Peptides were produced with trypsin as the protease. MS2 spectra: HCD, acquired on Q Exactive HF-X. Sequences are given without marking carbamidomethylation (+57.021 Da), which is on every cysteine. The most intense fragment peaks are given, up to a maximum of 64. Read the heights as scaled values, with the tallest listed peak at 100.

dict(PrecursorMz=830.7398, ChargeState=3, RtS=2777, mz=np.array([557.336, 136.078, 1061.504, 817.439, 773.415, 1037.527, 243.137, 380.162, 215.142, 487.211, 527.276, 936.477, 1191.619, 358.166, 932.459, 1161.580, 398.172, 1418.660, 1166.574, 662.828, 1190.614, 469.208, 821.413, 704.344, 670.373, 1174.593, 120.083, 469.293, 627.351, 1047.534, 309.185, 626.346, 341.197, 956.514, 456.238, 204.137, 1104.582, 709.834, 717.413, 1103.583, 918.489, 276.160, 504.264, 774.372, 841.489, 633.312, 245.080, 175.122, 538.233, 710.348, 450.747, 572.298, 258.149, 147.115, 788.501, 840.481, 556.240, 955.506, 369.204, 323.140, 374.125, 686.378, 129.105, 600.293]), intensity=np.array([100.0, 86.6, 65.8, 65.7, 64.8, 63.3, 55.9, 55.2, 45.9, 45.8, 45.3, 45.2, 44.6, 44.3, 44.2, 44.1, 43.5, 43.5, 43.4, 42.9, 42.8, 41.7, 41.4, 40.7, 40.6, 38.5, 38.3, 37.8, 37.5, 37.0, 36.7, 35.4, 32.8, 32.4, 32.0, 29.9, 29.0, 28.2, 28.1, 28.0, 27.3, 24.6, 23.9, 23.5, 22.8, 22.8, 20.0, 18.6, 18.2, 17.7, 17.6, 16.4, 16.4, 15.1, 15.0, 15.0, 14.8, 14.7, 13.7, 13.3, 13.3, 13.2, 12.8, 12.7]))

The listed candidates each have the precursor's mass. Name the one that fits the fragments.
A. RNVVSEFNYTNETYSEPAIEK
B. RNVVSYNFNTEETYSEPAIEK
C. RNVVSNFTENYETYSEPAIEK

The answer is RNVVSNFTENYETYSEPAIEK, option C.

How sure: high, 99%
Identified fragments: 557.336 = y(5); 136.078 = imm. Y; 817.439 = b(7); 773.415 = y(7); 1037.527 = y(9); 936.477 = y(8); 1161.580 = b(10); 1166.574 = y(10); 662.828 = b(11)²⁺; 670.373 = b(6); 120.083 = imm. F; 469.293 = b(4); 1047.534 = b(9); 918.489 = b(8); 276.160 = y(2); 450.747 = b(8)-H2O²⁺; 258.149 = y(2)-H2O; 147.115 = y(1); 686.378 = y(6); 129.105 = y(1)-H2O
Looks chimeric with: IEDELEDLAEYHGK [z=2] - 204.137 = y(2); 243.137 = b(2); 341.197 = y(3); 358.166 = b(3); 487.211 = b(4); 504.264 = y(4); 600.293 = b(5); 633.312 = y(5); 704.344 = y(6); 932.459 = y(8); 1061.504 = y(9); 1174.593 = y(10); 1418.660 = y(12)